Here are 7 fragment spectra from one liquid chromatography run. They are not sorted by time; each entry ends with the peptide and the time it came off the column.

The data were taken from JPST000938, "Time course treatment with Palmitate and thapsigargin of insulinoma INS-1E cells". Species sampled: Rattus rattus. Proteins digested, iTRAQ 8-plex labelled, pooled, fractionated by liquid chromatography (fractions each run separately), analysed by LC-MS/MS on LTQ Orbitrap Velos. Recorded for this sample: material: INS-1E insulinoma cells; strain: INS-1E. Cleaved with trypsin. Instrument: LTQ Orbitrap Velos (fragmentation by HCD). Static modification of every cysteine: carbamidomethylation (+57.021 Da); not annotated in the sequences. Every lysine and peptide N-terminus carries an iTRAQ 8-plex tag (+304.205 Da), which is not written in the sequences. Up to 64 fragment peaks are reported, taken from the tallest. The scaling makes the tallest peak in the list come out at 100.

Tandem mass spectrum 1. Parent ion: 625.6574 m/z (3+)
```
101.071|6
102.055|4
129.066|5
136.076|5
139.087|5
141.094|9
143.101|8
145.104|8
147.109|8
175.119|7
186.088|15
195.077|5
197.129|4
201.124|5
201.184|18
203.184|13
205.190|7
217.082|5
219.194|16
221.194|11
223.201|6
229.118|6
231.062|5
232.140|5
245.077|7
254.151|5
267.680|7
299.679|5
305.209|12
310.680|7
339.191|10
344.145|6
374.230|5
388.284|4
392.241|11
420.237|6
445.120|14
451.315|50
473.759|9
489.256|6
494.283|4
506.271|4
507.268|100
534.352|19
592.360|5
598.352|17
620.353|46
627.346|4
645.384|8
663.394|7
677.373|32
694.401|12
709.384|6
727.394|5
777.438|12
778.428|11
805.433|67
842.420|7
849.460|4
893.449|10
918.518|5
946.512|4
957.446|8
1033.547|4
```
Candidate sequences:
#1 SDLGQLDDEM[+15.9949]K [99%]
Assigned peaks: b2 507.268, b5 805.433, y1 451.315, b3 620.353, b4 677.373, y2-CH4SO 534.352, y2 598.352, internal GQ 186.088, cleaved tag 305.209, a5 777.438, y4-CH4SO 778.428, b1 392.241, y5-CH4SO 893.449, y5 957.446, y2-CH4SO 2+ 267.680, internal DE 245.077, y3-CH4SO 663.394, y4 842.420, b2-H2O 489.256, internal DL 229.118, immonium Q 101.071, internal LDD 344.145, y3-H2O 709.384, internal DL-CO 201.124, internal DD 231.062, b6 918.518, y3 727.394, a3 592.360, y2 2+ 299.679, internal DE-CO 217.082, immonium E 102.055, b7 1033.547
tR = 33.0 min

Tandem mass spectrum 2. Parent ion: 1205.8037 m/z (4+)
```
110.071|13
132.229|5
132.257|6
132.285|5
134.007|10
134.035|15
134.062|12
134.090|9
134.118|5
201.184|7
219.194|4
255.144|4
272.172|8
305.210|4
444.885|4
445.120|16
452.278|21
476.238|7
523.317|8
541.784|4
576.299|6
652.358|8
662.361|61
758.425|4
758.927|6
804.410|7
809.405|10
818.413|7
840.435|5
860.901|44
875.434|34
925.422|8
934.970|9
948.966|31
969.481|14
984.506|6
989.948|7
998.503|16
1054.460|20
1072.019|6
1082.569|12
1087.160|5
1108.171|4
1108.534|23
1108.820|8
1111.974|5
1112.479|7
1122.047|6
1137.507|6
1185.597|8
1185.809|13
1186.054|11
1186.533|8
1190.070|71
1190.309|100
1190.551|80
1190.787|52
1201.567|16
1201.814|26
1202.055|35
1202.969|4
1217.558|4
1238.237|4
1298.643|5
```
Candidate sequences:
#1 FAESTEISELSHNFVM[+15.9949]VNLEDEEEPRDEDFSPDGGYIPR [99%]
Assigned peaks: y6 662.361, y15 2+ 860.901, p-NH3 4+ 13C2 1202.055, b13 2+ 875.434, b14 2+ 948.966, p-NH3 4+ 13C 1201.814, y10 1108.534, b1 452.278, y18 2+ 1054.460, p-NH3 4+ 1201.567, b15 2+ 998.503, b6 969.481, immonium H 110.071, b7 1082.569, b12-H2O 2+ 809.405, b3 652.358, b2 523.317, y16 2+ 925.422, y2 272.172, b12 2+ 818.413, y19 2+ 13C 1112.479, y17 2+ 989.948, b16 2+ 1072.019, b9 1298.643, y19 2+ 1111.974, b5 840.435, b29 3+ 1238.237, cleaved tag 305.210, y2-NH3 255.144, y28 3+ 1108.171
tR = 49.7 min

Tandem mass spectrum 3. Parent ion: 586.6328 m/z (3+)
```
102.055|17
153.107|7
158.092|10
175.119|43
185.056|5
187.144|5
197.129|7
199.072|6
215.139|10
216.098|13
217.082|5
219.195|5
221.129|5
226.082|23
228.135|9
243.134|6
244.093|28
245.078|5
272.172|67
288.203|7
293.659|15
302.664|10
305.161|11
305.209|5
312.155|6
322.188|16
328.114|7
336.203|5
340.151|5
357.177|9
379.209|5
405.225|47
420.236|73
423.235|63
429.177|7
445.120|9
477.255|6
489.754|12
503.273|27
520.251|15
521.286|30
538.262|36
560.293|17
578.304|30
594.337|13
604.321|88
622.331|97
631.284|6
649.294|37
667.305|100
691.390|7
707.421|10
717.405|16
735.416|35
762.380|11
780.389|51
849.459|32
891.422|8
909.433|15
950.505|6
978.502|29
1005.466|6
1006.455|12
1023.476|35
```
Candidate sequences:
#1 DTTINEIEDTFR [99%]
Assigned peaks: y5 667.305, b3 622.331, b3-H2O 604.321, b1 420.236, y3 423.235, y6 780.389, y3-H2O 405.225, y1 175.119, y5-H2O 649.294, y4 538.262, y8 1023.476, b4 735.416, b5 849.459, b2 521.286, b6 978.502, internal NE 244.093, b2-H2O 503.273, internal NE-H2O 226.082, immonium E 102.055, y2 322.188, b4-H2O 717.405, y4-H2O 520.251, y7 909.433, a3 594.337, internal NE-CO 216.098, y8-NH3 1006.455, y6-H2O 762.380, y2-NH3 305.161, y1-NH3 158.092, a4 707.421, internal TI 215.139, internal IN 228.135, internal INE 357.177, y7-H2O 891.422, internal TI-H2O 197.129, internal DT-H2O 199.072, y8-H2O 1005.466, a6 950.505, internal EI 243.134, internal DT 217.082, cleaved tag 305.209, internal ED 245.078, internal TI-CO 187.144
tR = 46.3 min

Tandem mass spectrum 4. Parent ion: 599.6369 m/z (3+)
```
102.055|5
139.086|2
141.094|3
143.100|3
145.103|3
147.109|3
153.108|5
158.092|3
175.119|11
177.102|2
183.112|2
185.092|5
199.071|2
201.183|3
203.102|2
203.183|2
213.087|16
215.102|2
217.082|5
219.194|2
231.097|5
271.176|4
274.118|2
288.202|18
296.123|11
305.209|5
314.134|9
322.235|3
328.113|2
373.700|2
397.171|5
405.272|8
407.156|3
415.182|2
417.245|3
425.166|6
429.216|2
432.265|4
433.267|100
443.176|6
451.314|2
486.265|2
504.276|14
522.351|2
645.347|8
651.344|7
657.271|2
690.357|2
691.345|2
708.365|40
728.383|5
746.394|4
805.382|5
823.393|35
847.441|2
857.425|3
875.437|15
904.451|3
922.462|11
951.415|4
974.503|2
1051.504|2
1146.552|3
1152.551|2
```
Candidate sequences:
#1 QPDTEVDGFSELR [99%]
Assigned peaks: b1 433.267, y6 708.365, y7 823.393, y2 288.202, internal PD 213.087, b5 875.437, y4 504.276, y1 175.119, y8 922.462, internal PDT-H2O 296.123, internal PDT 314.134, a1 405.272, b3 645.347, y5 651.344, internal PDTE 443.176, immonium E 102.055, b4-H2O 728.383, internal TE 231.097, cleaved tag 305.209, internal DT 217.082, y7-H2O 805.382, internal PD-CO 185.092, y2-NH3 271.176, b4 746.394, y3 417.245, b8 1146.552, b5-H2O 857.425, y1-NH3 158.092, internal DGFS 407.156, y8-H2O 904.451, y9 1051.504, internal TE-CO 203.102, internal PDTEVD 657.271, a5 847.441, y6-H2O 690.357, y10 1152.551, internal DT-H2O 199.071, internal VD 215.102, y6-NH3 691.345, b6 974.503, y4-H2O 486.265
tR = 38.9 min

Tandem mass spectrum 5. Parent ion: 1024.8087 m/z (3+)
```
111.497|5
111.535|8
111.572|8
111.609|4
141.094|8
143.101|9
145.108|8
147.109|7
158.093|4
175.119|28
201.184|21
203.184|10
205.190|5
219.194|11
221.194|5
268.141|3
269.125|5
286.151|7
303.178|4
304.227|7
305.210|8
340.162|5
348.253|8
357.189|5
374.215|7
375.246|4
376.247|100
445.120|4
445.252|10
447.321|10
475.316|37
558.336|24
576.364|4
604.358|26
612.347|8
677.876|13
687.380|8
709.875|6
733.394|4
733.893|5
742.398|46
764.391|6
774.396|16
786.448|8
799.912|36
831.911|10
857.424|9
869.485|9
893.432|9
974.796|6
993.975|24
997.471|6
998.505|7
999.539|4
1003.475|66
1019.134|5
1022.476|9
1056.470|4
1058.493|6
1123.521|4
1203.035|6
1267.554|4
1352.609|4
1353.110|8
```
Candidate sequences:
#1 AVECEEGSEDDESLREM[+15.9949]VELAAQR [99%]
Assigned peaks: b1 376.247, p-CH4SO 3+ 1003.475, y13-CH4SO 2+ 742.398, b2 475.316, y14-CH4SO 2+ 799.912, y1 175.119, b3 604.358, y5 558.336, y13 2+ 774.396, y12-CH4SO 2+ 677.876, y14 2+ 831.911, a2 447.321, y4 445.252, b5 893.432, y8-CH4SO 869.485, b6 1022.476, y7 786.448, cleaved tag 305.210, y6 687.380, a1 348.253, y3 374.215, y2-NH3 286.151, b4 764.391, y12 2+ 709.875, y3-NH3 357.189, p-NH3 3+ 1019.134, y2 303.178, y1-NH3 158.093, a3 576.364
tR = 39.6 min

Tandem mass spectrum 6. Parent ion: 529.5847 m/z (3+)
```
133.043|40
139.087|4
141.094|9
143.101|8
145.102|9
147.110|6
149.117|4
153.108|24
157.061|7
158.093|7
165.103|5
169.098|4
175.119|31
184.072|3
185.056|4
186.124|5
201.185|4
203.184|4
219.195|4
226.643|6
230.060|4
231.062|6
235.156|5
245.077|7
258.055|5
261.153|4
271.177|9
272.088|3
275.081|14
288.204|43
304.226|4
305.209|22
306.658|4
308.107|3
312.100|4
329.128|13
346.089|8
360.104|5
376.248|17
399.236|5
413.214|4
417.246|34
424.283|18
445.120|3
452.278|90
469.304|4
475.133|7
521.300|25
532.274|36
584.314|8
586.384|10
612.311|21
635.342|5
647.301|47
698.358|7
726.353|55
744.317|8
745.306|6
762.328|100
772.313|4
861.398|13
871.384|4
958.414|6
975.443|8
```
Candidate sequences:
#1 FCNVDDDELR [99%]
Assigned peaks: y6 762.328, b1 452.278, b3 726.353, y5 647.301, y2 288.204, immonium C(cam) 133.043, y4 532.274, y3 417.246, y1 175.119, cleaved tag 305.209, b2 612.311, a1 424.283, internal CN 275.081, y7 861.398, y2-NH3 271.177, internal DDD 346.089, a2 584.314, y8 975.443, y6-H2O 744.317, y1-NH3 158.093, internal DE 245.077, a3 698.358, internal DDDE 475.133, internal DD 231.062, y6-NH3 745.306, y8-NH3 958.414, y3-H2O 399.236, internal DDE 360.104
tR = 36.6 min

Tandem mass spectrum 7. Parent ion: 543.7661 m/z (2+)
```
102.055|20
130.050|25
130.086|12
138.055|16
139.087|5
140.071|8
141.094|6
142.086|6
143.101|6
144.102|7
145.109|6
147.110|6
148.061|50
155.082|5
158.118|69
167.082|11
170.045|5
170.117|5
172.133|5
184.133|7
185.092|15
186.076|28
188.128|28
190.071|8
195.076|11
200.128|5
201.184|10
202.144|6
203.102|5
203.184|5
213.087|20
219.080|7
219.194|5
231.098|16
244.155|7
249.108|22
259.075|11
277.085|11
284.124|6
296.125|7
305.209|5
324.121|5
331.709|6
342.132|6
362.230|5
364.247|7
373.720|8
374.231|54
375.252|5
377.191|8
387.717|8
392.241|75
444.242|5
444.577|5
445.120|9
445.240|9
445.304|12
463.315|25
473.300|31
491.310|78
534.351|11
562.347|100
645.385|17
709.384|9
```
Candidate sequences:
#1 SVAM[+15.9949]ETE [99%]
Assigned peaks: b3 562.347, b2 491.310, b1 392.241, y1 148.061, b2-H2O 473.300, a2 463.315, y1-H2O 130.050, y2 249.108, immonium E 102.055, b4-CH4SO 645.385, y2-H2O 231.098, internal M[+15.9949]E 277.085, a3 534.351, internal M[+15.9949]E-H2O 259.075, b4 709.384, a1 364.247, internal AM[+15.9949] 219.080, cleaved tag 305.209
tR = 12.1 min